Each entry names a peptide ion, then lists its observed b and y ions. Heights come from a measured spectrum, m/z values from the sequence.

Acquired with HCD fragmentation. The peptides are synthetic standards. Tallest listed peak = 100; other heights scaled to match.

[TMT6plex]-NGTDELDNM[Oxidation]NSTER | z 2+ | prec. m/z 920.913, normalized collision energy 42
175.119 81 y1
304.162 20 y2
344.213 53 b1
401.235 22 b2
405.209 14 y3
492.241 17 y4
502.282 19 b3
606.284 23 y5
617.309 100 b4
746.352 66 b5
859.436 22 b6
974.463 56 b7
1088.506 16 b8

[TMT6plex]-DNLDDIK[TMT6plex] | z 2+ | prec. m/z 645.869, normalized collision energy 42
345.197 100 b1
376.276 87 y1
459.240 62 b2
489.360 92 y2
572.324 17 b3
604.387 29 y3
687.351 46 b4
719.414 13 y4
802.378 93 b5
832.498 5 y5
915.462 8 b6
946.541 7 y6

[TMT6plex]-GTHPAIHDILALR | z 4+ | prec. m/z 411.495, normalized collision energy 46
175.119 50 y1
263.153 20 b3^2+
287.192 28 b1
288.203 10 y2
311.679 12 b4^2+
347.198 32 b5^2+
359.240 29 y3
388.239 47 b2
403.740 3 b6^2+
419.251 4 y7^2+
472.324 28 y4
525.298 100 b3
585.408 13 y5
622.351 3 b4
693.388 11 b5
700.435 11 y6
806.472 3 b6
837.494 2 y7

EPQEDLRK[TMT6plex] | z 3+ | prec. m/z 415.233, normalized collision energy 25
266.692 10 y2^2+
323.234 100 y3^2+
376.276 17 y1
380.748 50 y4^2+
445.269 88 y5^2+
509.298 84 y6^2+
557.825 3 y7^2+

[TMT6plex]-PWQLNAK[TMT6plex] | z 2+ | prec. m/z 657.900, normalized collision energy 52
327.223 25 b1
376.276 100 y1
447.313 65 y2
513.302 96 b2
561.356 49 y3
641.361 83 b3
674.440 25 y4
754.445 11 b4
802.498 7 y5
868.488 11 b5

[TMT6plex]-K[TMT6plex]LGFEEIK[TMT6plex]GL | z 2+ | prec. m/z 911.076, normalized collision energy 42
517.326 16 b5^2+
546.381 64 y3
581.847 14 b6^2+
587.428 100 b1
659.465 24 y4
700.512 36 b2
757.534 20 b3
788.508 13 y5
817.018 18 b8^2+
845.529 9 b9^2+
904.602 15 b4
1033.645 40 b5
1121.640 26 y8
1162.687 47 b6
1234.724 16 y9
1275.771 15 b7

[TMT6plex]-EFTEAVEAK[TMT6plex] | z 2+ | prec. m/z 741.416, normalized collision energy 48
359.213 100 b1
376.276 24 y1
447.313 21 y2
506.281 30 b2
576.355 9 y3
607.329 19 b3
675.424 4 y4
736.371 41 b4
746.461 3 y5
807.409 20 b5
906.477 4 b6
1035.520 1 b7